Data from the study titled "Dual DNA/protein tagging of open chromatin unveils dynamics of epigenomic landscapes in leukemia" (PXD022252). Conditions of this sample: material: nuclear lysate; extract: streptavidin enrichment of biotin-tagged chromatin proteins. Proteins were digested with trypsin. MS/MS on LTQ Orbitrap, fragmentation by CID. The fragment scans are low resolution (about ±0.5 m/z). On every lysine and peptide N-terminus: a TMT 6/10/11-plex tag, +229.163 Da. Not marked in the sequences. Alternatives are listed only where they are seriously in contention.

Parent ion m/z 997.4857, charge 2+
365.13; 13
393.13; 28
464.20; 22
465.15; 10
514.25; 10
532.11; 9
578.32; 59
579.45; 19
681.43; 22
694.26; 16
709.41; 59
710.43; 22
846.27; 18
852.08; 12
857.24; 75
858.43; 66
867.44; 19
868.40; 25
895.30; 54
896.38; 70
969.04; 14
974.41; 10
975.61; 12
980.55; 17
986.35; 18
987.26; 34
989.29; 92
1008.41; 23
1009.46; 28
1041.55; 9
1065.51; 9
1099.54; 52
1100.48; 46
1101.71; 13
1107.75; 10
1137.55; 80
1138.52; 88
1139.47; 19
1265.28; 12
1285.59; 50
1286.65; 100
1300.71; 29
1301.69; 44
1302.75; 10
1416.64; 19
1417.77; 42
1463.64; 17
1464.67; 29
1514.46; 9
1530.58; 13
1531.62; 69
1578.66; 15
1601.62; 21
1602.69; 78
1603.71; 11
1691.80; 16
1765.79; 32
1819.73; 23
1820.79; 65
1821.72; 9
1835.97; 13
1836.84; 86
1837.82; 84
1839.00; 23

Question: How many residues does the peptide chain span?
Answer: A total of 13 residues.

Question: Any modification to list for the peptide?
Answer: None.

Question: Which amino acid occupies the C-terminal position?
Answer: It is arginine (R).

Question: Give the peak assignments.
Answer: a1 at 365.13 | b1 at 393.13 | b2 at 464.20 | b2 13C at 465.15 | y4-NH3 at 514.25 | b3 at 578.32 | b3 13C at 579.45 | a4 at 681.43 | y5 at 694.26 | b4 at 709.41 | b4 13C at 710.43 | y6 at 857.24 | a5 at 867.44 | b5 at 895.30 | a6 at 980.55 | y7 at 986.35 | parent-NH3(2+) at 989.29 | b6 at 1008.41 | y8 at 1099.54 | b7 at 1137.55 | y9 at 1285.59 | b8 at 1300.71 | y10 at 1416.64 | b9 at 1463.64 | y11 at 1530.58 | y12 at 1601.62 | b12 at 1819.73

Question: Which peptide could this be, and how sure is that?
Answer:
  YANMWLEYYNLER [0.99]

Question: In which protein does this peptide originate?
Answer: Spliceosome associated factor 3, U4/U6 recycling protein (SART3, Q15020), residues 507 to 519.

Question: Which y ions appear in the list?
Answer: y5, y6, y7, y8, y9, y10, y11 and y12.

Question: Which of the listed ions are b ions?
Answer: b1, b2, b3, b4, b5, b6, b7, b8, b9 and b12.